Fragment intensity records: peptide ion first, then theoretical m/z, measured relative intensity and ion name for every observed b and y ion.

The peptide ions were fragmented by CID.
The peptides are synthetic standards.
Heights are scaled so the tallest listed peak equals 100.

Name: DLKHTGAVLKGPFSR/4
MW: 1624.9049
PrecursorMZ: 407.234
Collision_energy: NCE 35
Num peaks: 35
175.119 1 y1
229.118 3 b2
231.134 2 y6+++
241.798 3 b7+++
253.640 9 y4++
262.151 3 y2
282.150 18 y5++
298.164 2 b5++
301.852 2 y8+++
326.674 2 b6++
346.198 4 y6++
355.213 2 b10+++
362.193 6 b7++
374.221 100 b11+++
378.221 87 y11+++
409.219 4 y3
423.907 7 y12+++
452.274 12 y8++
455.594 9 b13+++
466.605 22 y13+++
468.269 4 b9++
484.605 2 b14+++
487.793 15 y9++
494.272 4 b4
504.300 3 y14+++
506.272 6 y4
516.303 16 y10++
532.317 7 b10++
560.827 2 b11++
563.294 18 y5
566.827 4 y11++
635.357 3 y12++
691.389 2 y6
804.473 1 y7
935.531 2 b9

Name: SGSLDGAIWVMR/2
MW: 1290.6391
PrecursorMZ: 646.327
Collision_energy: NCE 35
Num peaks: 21
232.093 6 b3
306.159 21 y2
345.177 3 b4
405.228 29 y3
460.204 25 b5
474.242 1 y8++
517.225 3 b6
530.784 7 y9++
574.300 7 y10++
588.262 20 b7
591.307 100 y4
602.811 9 y11++
701.346 37 b8
704.391 54 y5
775.428 14 y6
832.450 55 y7
887.426 20 b9
947.477 55 y8
986.494 17 b10
1060.561 7 y9
1117.535 9 b11

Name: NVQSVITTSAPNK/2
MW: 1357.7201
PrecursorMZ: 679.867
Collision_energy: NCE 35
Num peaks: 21
214.119 5 b2
261.156 3 y2
342.177 11 b3
358.208 47 y3
359.690 7 y7++
429.246 70 y4
516.278 27 y5
528.278 17 b5
573.312 30 y11++
617.325 24 y6
622.846 2 y12++
641.362 22 b6
718.373 47 y7
742.409 10 b7
831.457 100 y8
843.457 9 b8
930.489 35 b9
1001.526 10 b10
1017.557 31 y10
1145.616 31 y11
1212.622 2 b12

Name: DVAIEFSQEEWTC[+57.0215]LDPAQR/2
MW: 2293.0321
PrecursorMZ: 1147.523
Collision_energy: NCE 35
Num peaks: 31
374.215 4 y3
471.267 100 y4
528.266 6 b5
586.294 26 y5
638.293 9 y10++
675.335 5 b6
699.378 10 y6
702.814 2 y11++
762.367 4 b7
766.844 10 y12++
810.360 1 y13++
859.409 59 y7
890.425 8 b8
948.415 9 y15++
960.457 60 y8
1004.957 9 y16++
1019.468 24 b9
1040.476 14 y17++
1090.010 8 y18++
1275.579 19 y10
1334.590 42 b11
1404.621 18 y11
1435.638 35 b12
1532.680 8 y12
1595.668 13 b13
1619.712 19 y13
1708.752 25 b14
1766.780 5 y14
1823.779 49 b15
1895.823 5 y15
1991.869 4 b17